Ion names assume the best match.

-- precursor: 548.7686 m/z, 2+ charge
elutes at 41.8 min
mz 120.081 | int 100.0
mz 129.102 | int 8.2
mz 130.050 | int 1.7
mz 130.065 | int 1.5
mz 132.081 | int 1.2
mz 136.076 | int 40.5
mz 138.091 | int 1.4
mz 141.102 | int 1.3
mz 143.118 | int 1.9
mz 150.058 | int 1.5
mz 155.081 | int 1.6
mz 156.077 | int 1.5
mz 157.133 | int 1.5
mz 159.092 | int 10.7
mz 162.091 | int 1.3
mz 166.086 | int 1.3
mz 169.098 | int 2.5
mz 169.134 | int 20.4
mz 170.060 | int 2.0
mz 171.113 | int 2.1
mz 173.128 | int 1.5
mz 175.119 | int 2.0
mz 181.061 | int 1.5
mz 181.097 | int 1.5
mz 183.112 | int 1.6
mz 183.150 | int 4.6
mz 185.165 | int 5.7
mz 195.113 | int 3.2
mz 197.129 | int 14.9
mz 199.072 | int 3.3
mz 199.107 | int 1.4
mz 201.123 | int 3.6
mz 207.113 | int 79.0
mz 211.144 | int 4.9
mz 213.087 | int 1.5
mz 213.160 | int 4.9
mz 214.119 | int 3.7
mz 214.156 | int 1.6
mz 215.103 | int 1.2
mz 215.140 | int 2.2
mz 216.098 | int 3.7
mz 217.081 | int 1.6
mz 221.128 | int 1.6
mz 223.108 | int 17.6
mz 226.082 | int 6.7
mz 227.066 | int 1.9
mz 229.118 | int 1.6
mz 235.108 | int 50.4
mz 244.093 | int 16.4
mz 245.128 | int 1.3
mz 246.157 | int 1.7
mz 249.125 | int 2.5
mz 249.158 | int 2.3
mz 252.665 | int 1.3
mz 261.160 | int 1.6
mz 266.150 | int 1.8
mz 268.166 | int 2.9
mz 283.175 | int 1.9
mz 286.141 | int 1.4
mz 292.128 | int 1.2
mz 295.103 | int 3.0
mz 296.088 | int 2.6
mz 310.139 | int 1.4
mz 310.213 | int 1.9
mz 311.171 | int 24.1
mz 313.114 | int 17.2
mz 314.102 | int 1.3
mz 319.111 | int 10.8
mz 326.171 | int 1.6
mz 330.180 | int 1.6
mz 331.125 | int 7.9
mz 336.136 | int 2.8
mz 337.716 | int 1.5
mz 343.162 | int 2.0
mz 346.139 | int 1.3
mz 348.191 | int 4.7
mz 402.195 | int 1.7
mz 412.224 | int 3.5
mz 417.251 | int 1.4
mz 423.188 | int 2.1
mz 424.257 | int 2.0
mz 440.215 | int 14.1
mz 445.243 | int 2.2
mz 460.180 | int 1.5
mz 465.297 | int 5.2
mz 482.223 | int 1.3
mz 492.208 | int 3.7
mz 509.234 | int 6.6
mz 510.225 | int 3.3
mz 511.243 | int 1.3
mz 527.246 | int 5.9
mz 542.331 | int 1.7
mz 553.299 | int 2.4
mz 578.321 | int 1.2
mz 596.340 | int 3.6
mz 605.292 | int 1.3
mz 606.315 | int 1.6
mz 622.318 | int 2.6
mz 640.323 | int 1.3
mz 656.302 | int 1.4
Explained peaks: y2 +FG (223.108), y3 +S (310.139), b2 +AY (235.108), b3 +L (348.191), b4 +P (445.243), y3-H2O (292.128), b3-H2O (330.180), a2 (207.113), a4 (417.251), int PV-CO (169.134), int LP-CO (183.150), int PV (197.129), int ES-H2O (199.072), int LP (211.144), int VN (214.119), int NE-CO (216.098), int ES (217.081), int NE-H2O (226.082), int NE (244.093), int LPV (310.213), int PVN (311.171), int NES-H2O (313.114), int NES (331.125), int VNE (343.162), int LPVN (424.257), int PVNE (440.215), int PVNES (527.246), immonium F (120.081), immonium Y (136.076)
ID: AYLPVNESFG [probable]
Modifications: none | Formula: C51H73N11O16 | Calculated mass: 1095.5237 Da | Mass error: -0.9 ppm | Share of listed intensity explained: 72% | Bond coverage: 5 of 9 | Observed mass: 1095.523 Da | Termini: one end was not made by the enzyme | Stretches of unproven order: A1-Y2, V5-E7, F9-G10

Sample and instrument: Live conidia washed in ammonium bicarbonate, shaved with trypsin for 5 min, filtered and dried; secreted proteins purified by C4 SPE and digested. Nano-RSLC C18 reversed-phase, Q Exactive Plus/HF, positive mode, Top10 DDA with HCD. Experimental condition: organism: Alternaria alternata; material: resting conidia. Proteolysis: trypsin.